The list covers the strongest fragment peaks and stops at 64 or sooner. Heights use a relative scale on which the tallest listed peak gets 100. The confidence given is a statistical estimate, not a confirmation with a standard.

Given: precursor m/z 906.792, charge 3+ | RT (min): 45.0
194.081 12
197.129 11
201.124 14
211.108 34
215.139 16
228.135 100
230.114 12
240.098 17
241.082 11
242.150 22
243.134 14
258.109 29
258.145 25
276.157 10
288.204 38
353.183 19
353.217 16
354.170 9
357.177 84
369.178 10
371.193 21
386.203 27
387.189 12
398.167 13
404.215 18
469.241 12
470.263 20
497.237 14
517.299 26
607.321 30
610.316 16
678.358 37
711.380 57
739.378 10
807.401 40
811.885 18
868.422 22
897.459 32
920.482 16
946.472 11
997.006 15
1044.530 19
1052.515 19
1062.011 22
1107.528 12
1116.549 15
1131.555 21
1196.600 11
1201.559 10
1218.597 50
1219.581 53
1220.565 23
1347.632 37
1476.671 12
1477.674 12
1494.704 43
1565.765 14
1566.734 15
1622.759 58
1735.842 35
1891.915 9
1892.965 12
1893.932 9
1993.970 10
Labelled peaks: 211.11 -> b2-NH3, 215.14 -> int EL-CO, 228.14 -> b2, 230.11 -> int QT, 240.10 -> int QE-H2O, 242.15 -> int LQ, 243.13 -> int EL, 258.11 -> int QE, 258.15 -> y2-H2O, 276.16 -> y2, 353.18 -> int QEL-H2O, 357.18 -> b3, 371.19 -> int QEL, 386.20 -> y3-H2O, 387.19 -> y3-NH3, 404.22 -> y3, 470.26 -> b4, 517.30 -> y4, 711.38 -> y5, 811.89 -> y13^2, 868.42 -> y14^2, 897.46 -> y6, 946.47 -> y16^2, 997.01 -> y17^2, 1044.53 -> y7, 1052.52 -> y18-NH3^2, 1116.55 -> y19-NH3^2, 1131.56 -> y8, 1201.56 -> y9-NH3, 1218.60 -> y9, 1347.63 -> y10, 1477.67 -> y11-NH3, 1494.70 -> y11, 1622.76 -> y13, 1735.84 -> y14, 1891.92 -> y16
Top candidate: VQELQQTGVLGAFESSFWH[+57.0215]IQEK 90%
Modified residues: carbamidomethylation on H19 | Matched intensity: 66% | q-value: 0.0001 | Observed mass: 2717.354 Da | Order taken from the database: V1-Q2, G8-V9, G11-A12, E22-K23

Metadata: Material from Sus scrofa domesticus was analysed. Recorded for this sample: material: decellularized heart extracellular matrix hydrogel. Proteins were cut into peptides with trypsin. Spectra were recorded on Q Exactive HF using HCD fragmentation.